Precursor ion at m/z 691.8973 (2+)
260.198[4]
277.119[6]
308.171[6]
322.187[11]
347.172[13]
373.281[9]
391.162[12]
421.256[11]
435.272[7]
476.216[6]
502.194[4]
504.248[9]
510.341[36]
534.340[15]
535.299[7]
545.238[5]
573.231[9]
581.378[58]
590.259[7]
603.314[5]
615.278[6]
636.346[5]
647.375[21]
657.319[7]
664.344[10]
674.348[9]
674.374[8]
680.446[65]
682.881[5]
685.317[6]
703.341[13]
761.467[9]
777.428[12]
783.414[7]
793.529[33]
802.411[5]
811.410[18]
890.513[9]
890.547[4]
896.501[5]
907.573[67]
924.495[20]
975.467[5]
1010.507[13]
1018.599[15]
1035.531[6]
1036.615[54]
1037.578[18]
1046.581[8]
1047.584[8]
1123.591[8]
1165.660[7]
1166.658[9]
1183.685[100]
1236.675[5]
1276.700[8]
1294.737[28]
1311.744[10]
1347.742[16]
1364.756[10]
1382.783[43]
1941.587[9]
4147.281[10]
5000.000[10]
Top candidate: AQFENLVAHLIK, probability 99%
Modifications: none
Matched intensity: 68%
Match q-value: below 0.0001
Precursor neutral mass: 1381.780 Da
Residues the ladder does not order: none
Ions assigned: {"y2": 260.198, "y3": 373.281, "y4": 510.341, "y5": 581.378, "y6": 680.446, "y7": 793.529, "y8": 907.573, "y9": 1036.615, "y10": 1183.685, "y11": 1311.744, "b3": 347.172, "b4": 476.216, "b5": 590.259, "b6": 703.341, "b7": 802.411, "b9": 1010.507, "b10": 1123.591, "b11": 1236.675, "y8-NH3": 890.547, "y9-H2O": 1018.599, "y10-NH3": 1166.658, "y11-H2O++": 647.375, "b5-NH3": 573.231, "precursor": 1382.783, "internal FE": 277.119, "internal VAH": 308.171, "internal AHL": 322.187, "internal FEN": 391.162, "internal LVAH": 421.256, "internal AHLI": 435.272, "internal FENL": 504.248}

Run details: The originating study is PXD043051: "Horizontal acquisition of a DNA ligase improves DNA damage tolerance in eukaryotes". organism=Adineta vaga. The sample: material: whole animal soluble protein extract. Peptides were generated by digestion with trypsin. Tandem mass spectra were obtained on timsTOF Pro.